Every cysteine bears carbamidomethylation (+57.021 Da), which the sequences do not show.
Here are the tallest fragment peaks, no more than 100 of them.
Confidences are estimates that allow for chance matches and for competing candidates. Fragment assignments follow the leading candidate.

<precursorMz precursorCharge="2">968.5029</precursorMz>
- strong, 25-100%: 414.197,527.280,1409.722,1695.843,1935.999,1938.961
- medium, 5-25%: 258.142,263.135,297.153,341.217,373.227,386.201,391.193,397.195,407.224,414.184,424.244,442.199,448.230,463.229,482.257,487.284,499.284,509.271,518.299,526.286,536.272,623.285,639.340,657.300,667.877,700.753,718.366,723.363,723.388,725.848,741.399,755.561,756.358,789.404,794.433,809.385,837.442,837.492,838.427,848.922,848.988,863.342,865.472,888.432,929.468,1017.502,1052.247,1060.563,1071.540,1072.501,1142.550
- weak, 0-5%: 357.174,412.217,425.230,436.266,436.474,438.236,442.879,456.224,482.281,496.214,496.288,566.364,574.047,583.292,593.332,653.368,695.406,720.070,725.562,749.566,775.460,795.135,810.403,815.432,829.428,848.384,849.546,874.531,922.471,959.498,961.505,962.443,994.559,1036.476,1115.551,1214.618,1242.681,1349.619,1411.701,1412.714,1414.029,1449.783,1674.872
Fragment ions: -
Candidate sequences: no reliable match
Neutral mass: 1934.991 Da

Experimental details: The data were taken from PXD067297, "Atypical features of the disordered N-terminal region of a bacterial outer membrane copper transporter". The analysed material came from Caulobacter vibrioides NA1000. Sample details: strain: NA1000; medium: PYE. The sample was digested using trypsin. Acquisition was done on timsTOF Pro.